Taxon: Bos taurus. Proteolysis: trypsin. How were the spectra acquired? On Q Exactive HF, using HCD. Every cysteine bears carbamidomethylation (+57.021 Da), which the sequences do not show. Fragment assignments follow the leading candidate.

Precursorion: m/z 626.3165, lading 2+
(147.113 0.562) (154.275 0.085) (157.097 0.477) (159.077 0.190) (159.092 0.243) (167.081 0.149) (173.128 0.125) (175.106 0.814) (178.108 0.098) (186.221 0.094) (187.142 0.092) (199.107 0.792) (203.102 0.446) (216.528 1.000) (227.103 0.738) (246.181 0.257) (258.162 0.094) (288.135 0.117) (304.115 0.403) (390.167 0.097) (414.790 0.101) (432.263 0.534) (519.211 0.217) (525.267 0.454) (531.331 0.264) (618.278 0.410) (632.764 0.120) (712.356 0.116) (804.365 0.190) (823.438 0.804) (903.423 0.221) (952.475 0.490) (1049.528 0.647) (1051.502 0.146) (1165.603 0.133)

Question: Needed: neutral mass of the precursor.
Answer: 1250.618 Da, from (m/z − 1.00728) × 2.

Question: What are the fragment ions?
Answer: y1 (147.11) | imm. W (159.09) | a2 (175.11) | internal TP (199.11) | b2 (203.10) | internal PE (227.10) | y2 (246.18) | internal PEY (390.17) | y3 (432.26) | internal PEYE (519.21) | y8++ (525.27) | y4 (531.33) | internal PEYEV (618.28) | y6 (823.44) | y7 (952.48) | y8 (1049.53)

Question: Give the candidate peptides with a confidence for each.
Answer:
1. TTPEYEVWVK, 0.99

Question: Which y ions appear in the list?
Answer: y1, y2, y3, y4, y6, y7 and y8.

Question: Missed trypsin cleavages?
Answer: It has none.

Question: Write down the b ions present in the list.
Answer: b2.